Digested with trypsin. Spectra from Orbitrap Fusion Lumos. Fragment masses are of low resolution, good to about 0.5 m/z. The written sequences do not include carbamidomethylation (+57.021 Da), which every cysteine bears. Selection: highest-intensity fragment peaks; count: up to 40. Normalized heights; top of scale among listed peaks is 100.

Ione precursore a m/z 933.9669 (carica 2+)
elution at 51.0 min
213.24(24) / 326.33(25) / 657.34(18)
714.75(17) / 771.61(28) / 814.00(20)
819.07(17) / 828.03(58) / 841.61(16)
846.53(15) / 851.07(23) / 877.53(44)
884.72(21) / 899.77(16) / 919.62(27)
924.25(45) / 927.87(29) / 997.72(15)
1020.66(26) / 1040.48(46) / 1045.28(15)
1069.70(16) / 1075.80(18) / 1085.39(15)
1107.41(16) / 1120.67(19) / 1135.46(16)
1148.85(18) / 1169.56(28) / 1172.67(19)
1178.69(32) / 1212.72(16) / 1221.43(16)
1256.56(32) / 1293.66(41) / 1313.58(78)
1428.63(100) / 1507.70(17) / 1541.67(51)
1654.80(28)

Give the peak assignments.
877.53 (y7), 1040.48 (y8 +Y), 1169.56 (y9 +E), 1256.56 (y10 +S), 1313.58 (y11 +G), 657.34 (y11++), 1428.63 (y12 +D), 714.75 (y12++), 1541.67 (y13 +L), 771.61 (y13++), 1654.80 (y14 +L), 828.03 (y14++), 884.72 (y15++ +I), 213.24 (b2 +VI), 326.33 (b3 +L), 819.07 (y14-H2O++)

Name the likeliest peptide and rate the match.
#1 VILLDGSEYGCEVEKR [almost certain, 99%]